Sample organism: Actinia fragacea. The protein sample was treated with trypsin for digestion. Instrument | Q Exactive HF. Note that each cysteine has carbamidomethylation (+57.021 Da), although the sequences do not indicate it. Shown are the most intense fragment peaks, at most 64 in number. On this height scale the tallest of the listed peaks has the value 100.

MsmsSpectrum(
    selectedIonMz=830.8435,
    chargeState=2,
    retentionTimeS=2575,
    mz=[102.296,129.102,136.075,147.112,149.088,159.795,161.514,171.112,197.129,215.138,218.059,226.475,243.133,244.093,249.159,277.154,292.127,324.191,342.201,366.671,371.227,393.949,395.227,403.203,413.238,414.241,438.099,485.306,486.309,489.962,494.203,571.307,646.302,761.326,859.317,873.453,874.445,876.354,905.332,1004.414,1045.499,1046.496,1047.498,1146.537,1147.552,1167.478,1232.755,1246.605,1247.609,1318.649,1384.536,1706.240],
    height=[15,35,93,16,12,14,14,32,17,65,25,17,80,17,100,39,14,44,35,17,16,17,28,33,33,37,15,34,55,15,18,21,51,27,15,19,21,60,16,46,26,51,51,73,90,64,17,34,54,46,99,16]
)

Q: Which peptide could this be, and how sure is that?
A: YLGCYQDDGWNNR (confident)

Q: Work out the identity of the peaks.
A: {"y3": 403.203, "y5": 646.302, "y6": 761.326, "y7": 876.354, "y8": 1004.414, "y9": 1167.478, "y11": 1384.536, "b2": 277.154, "b4": 494.203, "y7-17": 859.317, "a2": 249.159, "imm(Y)": 136.075}

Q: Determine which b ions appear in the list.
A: b2 and b4.

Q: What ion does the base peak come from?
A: The m/z 249.159 peak is a2, meaning the first 2 residues (YL), charge 1+, minus CO.

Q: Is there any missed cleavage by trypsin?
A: None.

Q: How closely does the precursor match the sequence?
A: By calculation the m/z is 830.8441, which means an error of -0.7 ppm.